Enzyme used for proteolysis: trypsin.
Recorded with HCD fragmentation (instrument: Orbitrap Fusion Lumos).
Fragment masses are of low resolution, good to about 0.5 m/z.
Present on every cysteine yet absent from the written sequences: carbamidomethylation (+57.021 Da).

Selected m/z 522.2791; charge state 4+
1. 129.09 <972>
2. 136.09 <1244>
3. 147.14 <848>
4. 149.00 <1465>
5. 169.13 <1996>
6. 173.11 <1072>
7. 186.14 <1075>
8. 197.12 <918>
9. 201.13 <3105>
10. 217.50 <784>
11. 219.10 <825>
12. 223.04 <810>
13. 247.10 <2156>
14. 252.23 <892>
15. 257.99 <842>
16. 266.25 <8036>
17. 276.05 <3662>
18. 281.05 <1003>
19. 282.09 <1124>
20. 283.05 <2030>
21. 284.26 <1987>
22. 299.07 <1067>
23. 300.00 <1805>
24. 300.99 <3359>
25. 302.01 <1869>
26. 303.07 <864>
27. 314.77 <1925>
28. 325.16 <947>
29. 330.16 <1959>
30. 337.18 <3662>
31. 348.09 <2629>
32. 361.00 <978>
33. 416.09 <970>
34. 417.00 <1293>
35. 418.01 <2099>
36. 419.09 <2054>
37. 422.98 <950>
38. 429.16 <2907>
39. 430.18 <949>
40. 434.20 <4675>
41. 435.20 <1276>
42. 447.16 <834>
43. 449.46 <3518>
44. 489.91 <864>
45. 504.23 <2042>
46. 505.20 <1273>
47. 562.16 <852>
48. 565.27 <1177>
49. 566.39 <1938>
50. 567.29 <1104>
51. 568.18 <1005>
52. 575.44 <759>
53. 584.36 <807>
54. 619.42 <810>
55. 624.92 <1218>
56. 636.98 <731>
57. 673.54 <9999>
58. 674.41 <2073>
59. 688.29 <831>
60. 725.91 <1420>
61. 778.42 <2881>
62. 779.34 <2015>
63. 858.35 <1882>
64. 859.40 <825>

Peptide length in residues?
Number of residues: 18.

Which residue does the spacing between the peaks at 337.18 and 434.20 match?
The interval measures 97.02 and matches proline (P), residue mass 97.05.

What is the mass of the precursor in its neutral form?
From (m/z − 1.00728) × 4 we get 2085.087 Da.

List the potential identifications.
HAQPPPLPVQKDPELYEK
Chance of being right: 0.99

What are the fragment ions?
673.54 (y11++), 266.25 (b5++), 434.20 (b4), 276.05 (y2), 337.18 (b3), 449.46 (y11+++), 778.42 (y6), 169.13 (b3++), 314.77 (b6++), 435.20 (b4 isotope), 136.09 (immonium Y), 624.92 (y10++), 129.09 (y1-H2O), 147.14 (y1), 217.50 (b4++), 575.44 (y9++)

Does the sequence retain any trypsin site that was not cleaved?
No cut occurred after K11, so the count is 1.

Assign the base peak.
At m/z 673.54 the ion is y11++, which denotes the last 11 residues (PVQKDPELYEK), charge 2+.

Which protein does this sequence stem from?
SR-related and CTD-associated factor 8 (Scaf8, Q6DID3), residues 1219 to 1236.